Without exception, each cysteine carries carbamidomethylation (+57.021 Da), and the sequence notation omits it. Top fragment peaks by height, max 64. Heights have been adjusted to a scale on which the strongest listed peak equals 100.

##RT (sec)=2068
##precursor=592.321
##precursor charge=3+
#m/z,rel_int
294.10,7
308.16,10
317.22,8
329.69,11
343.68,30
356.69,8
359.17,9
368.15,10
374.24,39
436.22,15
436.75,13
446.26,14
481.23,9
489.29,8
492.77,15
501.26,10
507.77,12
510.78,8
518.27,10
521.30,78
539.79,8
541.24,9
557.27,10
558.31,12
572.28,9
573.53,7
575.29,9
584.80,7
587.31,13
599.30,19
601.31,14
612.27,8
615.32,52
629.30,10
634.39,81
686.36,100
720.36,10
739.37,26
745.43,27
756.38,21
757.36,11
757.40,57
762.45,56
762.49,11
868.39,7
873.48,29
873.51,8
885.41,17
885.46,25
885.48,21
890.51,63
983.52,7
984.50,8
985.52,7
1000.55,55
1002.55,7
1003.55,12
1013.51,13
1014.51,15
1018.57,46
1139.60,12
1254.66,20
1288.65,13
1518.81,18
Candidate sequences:
1. GAKPFNAAQQQLFGAVK (almost certain, 99%)
Modifications: none; Chemical formula: C81H127N23O22; Calculated monoisotopic mass: 1773.9526 Da; Share of listed intensity explained: 64%; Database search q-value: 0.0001; From protein: Carboxypeptidase G2 (CCNA_01677, A0A0H3C8N3); Species: Caulobacter vibrioides; Neutral mass: 1773.941 Da; Order not fixed by the main ion series: G1-K3, P4-N6, A15-K17
Peak assignments: {"317.22": "y3", "374.24": "y4", "521.30": "y5", "634.39": "y6", "762.45": "y7", "890.51": "y8", "1018.57": "y9", "1518.81": "y14", "615.32": "b6", "308.16": "b6^2+", "686.36": "b7", "343.68": "b7^2+", "757.40": "b8", "885.46": "b9", "1013.51": "b10", "1254.66": "b12", "745.43": "y7-NH3", "873.48": "y8-NH3", "739.37": "b8-H2O", "756.38": "b15-H2O^2+", "985.52": "a10", "359.17": "internal PFN", "629.30": "internal PFNAAQ", "1014.51": "b10 isotope"}

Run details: Sample source (organism): Caulobacter vibrioides NA1000. Experimental condition: strain: NA1000; medium: PYE. The digestion used trypsin. These spectra were measured on timsTOF Pro.